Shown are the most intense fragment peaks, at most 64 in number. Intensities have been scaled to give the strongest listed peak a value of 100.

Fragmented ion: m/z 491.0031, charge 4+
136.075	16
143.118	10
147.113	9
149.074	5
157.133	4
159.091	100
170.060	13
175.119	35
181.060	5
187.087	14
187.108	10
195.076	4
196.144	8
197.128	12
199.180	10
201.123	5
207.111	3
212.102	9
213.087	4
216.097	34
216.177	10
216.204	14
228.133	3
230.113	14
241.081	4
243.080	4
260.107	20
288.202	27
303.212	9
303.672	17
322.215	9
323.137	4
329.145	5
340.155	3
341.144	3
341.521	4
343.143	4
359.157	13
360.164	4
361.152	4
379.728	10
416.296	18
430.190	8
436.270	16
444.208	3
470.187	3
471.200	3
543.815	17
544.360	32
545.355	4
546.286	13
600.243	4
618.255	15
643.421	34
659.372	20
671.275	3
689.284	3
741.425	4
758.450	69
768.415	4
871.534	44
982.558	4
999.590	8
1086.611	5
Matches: {"MQTQEAWSQIDVQLKR": "99%"}
Precursor mass error: -0.2 ppm | Intensity explained: 69% | Bonds covered: 13 of 15 | Organism: Streptococcus mutans | Precursor neutral mass: 1959.983 Da
Fragment ions: 159.091 = Imm-W | 175.119 = y1 | 212.102 = internal QT-H2O | 216.097 = internal SQ | 228.133 = internal VQ | 230.113 = internal QT | 243.080 = b2-NH3 | 260.107 = b2 | 303.212 = y2 | 322.215 = y5²⁺ | 329.145 = internal QEA | 341.144 = internal TQE-H2O | 343.143 = b3-H2O | 359.157 = internal TQE | 361.152 = b3 | 379.728 = y6²⁺ | 416.296 = y3 | 430.190 = internal TQEA | 436.270 = y7²⁺ | 444.208 = internal SQID | 471.200 = b4-H2O | 543.815 = y9²⁺ | 544.360 = y4 | 600.243 = b5-H2O | 618.255 = b5 | 643.421 = y5 | 671.275 = b6-H2O | 689.284 = b6 | 741.425 = y6-NH3 | 758.450 = y6 | 871.534 = y7 | 982.558 = y8-NH3 | 999.590 = y8 | 1086.611 = y9

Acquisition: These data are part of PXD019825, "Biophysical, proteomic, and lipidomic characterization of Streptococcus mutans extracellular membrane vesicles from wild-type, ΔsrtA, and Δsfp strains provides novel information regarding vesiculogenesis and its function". Sample from Streptococcus mutans serotype C. Conditions of this sample: material: cytoplasmic membrane; medium: Terleckyj defined medium; genotype: wild type. Digestion protease: trypsin. The measurements were made on Q Exactive HF.